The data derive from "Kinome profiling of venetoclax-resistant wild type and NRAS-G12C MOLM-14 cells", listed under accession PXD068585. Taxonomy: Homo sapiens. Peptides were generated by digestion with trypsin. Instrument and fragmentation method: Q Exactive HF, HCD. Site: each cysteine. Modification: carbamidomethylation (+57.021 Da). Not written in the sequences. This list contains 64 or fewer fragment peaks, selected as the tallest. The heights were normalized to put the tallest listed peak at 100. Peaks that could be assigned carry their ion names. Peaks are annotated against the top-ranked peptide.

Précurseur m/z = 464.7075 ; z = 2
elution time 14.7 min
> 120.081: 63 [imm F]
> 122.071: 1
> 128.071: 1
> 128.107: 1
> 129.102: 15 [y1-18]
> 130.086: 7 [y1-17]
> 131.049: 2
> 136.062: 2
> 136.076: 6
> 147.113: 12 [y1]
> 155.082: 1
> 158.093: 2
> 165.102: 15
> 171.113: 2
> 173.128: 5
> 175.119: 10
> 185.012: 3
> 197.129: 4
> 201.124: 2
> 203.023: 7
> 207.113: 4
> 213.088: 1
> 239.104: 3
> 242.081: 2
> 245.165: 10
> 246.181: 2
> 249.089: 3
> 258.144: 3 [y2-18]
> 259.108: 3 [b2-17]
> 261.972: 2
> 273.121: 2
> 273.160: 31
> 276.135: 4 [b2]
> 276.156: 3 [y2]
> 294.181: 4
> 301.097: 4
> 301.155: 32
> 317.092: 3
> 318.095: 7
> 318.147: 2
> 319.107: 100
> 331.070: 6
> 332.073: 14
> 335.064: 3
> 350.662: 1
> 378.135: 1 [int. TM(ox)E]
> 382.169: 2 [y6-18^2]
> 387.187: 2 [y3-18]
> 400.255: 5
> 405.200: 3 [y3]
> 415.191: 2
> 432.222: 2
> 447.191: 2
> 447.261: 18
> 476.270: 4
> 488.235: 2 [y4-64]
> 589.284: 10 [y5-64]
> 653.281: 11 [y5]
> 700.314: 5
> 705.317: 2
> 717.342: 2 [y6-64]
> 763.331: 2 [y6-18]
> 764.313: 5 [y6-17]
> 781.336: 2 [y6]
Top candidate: FQTM(ox)EEK
Match confidence: 0.99
PTMs: oxidation on M4
Monoisotopic mass: 927.4008 Da
Mass error: -0.4 ppm
Matched intensity: 31%
Bonds covered: 5 of 6
Residues whose order the peaks leave open: T3-M4